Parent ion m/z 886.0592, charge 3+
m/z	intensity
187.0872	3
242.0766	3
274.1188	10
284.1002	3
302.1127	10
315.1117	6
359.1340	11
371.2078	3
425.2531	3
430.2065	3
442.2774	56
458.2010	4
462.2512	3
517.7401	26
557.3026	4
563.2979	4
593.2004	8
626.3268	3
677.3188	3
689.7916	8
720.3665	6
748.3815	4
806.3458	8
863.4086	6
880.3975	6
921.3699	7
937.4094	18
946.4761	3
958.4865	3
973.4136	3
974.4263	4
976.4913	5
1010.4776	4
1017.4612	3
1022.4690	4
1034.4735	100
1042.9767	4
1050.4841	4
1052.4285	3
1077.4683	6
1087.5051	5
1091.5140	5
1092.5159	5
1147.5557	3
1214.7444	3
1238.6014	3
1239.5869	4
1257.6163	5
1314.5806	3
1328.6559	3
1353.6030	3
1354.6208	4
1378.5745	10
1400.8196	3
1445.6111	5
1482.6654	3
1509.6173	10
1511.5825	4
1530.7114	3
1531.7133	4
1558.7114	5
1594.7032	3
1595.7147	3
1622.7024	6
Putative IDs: {"DWGVDPM(ox)RFEEMIPGC(cam)YDPVAR": 0.99}
Precursor error: +0.1 ppm
Bonds covered: 12 of 21
Protein match: Amidohydrolase-related domain-containing protein (FRAAL3131, Q0RL30)
Organism: Frankia alni
Precursor neutral mass: 2655.156 Da
Order not shown by the fragments: D1-W2, D5-R8, F9-E11, P19-R22
Ions assigned:
442.2774  y4
557.3026  y5 +D
720.3665  y6 +Y
880.3975  y7 +C(cam)
937.4094  y8 +G
1034.4735  y9 +P
517.7401  y9++
1147.5557  y10 +I
302.1127  b2 +DW
359.1340  b3 +G
458.2010  b4 +V
973.4136  b8
1378.5745  b11 +FEE
689.7916  b11++
1509.6173  b12 +M
1622.7024  b13 +I
425.2531  y4-NH3
284.1002  b2-H2O
1314.5806  b11-CH4SO
1445.6111  b12-CH4SO
274.1188  a2
430.2065  a4
1594.7032  a13
315.1117  int(PGC(cam))
593.2004  int(PGC(cam)YD)
806.3458  int(PM(ox)RFEE)
1595.7147  a13 13C

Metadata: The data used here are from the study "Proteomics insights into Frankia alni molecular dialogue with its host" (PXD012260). The biological material was derived from Frankia alni ACN14a. Experimental condition: strain: ACN14a. The proteins had been digested by trypsin. The spectra were recorded on Q Exactive.